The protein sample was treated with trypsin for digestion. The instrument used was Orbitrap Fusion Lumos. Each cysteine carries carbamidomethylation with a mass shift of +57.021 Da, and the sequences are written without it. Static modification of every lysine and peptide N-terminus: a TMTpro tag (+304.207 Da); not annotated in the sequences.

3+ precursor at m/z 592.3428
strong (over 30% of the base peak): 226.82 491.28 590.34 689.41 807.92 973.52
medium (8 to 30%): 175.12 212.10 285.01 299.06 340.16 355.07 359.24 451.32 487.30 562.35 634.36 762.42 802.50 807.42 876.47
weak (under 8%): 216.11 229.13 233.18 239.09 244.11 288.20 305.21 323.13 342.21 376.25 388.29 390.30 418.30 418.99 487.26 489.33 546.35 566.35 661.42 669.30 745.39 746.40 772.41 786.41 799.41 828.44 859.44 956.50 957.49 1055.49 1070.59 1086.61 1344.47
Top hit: ADVVLPNQFQALR
Confidence: 0.99
Other candidates: -
Molecular formula: C74[13C]7H132N20[15N]2O22
Calculated monoisotopic mass: 1774.0062 Da
Share of listed intensity explained: 68%
Bonds covered: 12 of 12
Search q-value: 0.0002
Neutral mass: 1774.007 Da
Fragment assignments:
* 175.12 = y1+
* 212.10 = PN internal
* 288.20 = y2+
* 305.21 = cleaved tag
* 340.16 = PNQ internal
* 342.21 = y3-NH3+
* 359.24 = y3+
* 376.25 = b1+
* 487.26 = y8++
* 487.30 = y4+
* 491.28 = b2+
* 562.35 = a3+
* 590.34 = b3+
* 634.36 = y5+
* 661.42 = a4+
* 689.41 = b4+
* 745.39 = y6-NH3+
* 762.42 = y6+
* 802.50 = b5+
* 859.44 = y7-NH3+
* 876.47 = y7+
* 956.50 = y8-NH3+
* 957.49 = y8-NH3+ isotope
* 973.52 = y8+
* 1086.61 = y9+